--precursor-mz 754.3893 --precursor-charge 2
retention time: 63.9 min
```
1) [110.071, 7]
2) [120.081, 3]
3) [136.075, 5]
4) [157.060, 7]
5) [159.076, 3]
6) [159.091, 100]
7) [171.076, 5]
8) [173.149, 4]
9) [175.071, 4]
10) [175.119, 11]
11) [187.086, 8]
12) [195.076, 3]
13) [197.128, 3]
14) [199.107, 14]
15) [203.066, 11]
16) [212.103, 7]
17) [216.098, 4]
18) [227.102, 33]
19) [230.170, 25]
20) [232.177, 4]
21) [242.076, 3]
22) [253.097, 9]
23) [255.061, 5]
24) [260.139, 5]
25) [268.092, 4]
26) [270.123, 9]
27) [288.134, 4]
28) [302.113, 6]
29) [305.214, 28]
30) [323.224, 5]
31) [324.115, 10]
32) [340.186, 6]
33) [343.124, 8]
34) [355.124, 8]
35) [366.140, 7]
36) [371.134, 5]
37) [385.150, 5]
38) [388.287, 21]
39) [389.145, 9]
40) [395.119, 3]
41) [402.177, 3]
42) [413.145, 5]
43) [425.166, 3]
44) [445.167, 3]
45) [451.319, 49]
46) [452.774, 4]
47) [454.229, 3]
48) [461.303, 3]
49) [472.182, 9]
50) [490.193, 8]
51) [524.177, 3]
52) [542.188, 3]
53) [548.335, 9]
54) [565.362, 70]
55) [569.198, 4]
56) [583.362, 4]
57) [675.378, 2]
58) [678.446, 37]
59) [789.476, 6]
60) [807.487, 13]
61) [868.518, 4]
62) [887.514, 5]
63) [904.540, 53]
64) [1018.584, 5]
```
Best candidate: SDWTNPEINK(tmtpro) (prob. 99%)
Mods: a TMTpro tag on K10 | Formula: C60[13C]7H103N15[15N]2O22 | Monoisotopic mass: 1506.7639 Da | Mass error: +0.1 ppm | Share of listed intensity explained: 71% | Observed mass: 1506.764 Da | Order taken from the database: S1-D2
Assignments:
159.091	Imm-W
175.071	a2
199.107	internal-PE-28
203.066	b2
212.103	internal-NP
216.098	internal-TN
227.102	internal-PE
260.139	internal-WT-28
270.123	internal-WT-18
288.134	internal-WT
302.113	internal-DW
305.214	cleaved tag
340.186	internal-PEI
371.134	b3-18
389.145	b3
402.177	internal-WTN
451.319	y1
452.774	y5(2+)
454.229	internal-NPEI
472.182	b4-18
490.193	b4
548.335	y2-17
565.362	y2
678.446	y3
789.476	y4-18
807.487	y4
887.514	y5-17
904.540	y5
1018.584	y6

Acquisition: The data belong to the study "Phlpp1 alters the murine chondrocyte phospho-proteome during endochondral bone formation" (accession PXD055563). Source organism: Mus musculus. Experimental condition: material: chondrocytes; extract: total protein (unenriched); fraction: 03. Protease for the digest: trypsin. The instrument in this experiment was Orbitrap Fusion Lumos.